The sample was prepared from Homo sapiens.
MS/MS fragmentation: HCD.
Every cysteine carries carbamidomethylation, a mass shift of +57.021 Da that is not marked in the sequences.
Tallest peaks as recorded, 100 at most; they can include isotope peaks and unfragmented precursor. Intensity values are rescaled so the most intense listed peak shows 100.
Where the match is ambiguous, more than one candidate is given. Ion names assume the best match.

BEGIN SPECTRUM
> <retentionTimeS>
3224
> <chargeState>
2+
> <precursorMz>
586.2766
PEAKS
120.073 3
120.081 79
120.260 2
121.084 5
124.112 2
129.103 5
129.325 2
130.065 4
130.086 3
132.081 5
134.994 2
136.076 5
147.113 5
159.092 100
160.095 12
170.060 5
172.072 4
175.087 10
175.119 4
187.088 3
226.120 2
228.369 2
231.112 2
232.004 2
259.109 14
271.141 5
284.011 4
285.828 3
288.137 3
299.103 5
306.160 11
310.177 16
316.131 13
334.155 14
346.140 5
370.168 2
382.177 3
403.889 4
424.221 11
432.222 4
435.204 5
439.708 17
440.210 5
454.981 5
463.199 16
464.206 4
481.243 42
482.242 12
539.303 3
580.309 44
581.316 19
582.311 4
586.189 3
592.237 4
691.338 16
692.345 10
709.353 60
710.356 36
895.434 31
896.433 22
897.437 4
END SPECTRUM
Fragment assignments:
120.081 Imm-F
121.084 Imm-F M+1
129.103 y1-H2O
130.086 y1-NH3
136.076 Imm-Y
147.113 y1
159.092 Imm-W
160.095 Imm-W M+1
172.072 int. GN
259.109 b2-H2O
271.141 int. VGN
288.137 int. WE-CO
306.160 int. FW-CO
310.177 y2
316.131 int. WE
334.155 int. FW
424.221 y3
435.204 a3
439.708 y7-NH3++
440.210 y7-NH3++ M+1
463.199 b3
464.206 b3 M+1
481.243 y4
482.242 y4 M+1
580.309 y5
581.316 y5 M+1
592.237 b4
691.338 y6-H2O
692.345 y6-H2O M+1
709.353 y6
710.356 y6 M+1
895.434 y7
896.433 y7 M+1
897.437 y7 M+2
Best hit: (+42.01)-SFWEVGNYK
Match probability: 0.99
Competing matches: n/a
Error: +3.5 ppm
Bond coverage: 7 of 8
Neutral mass: 1170.539 Da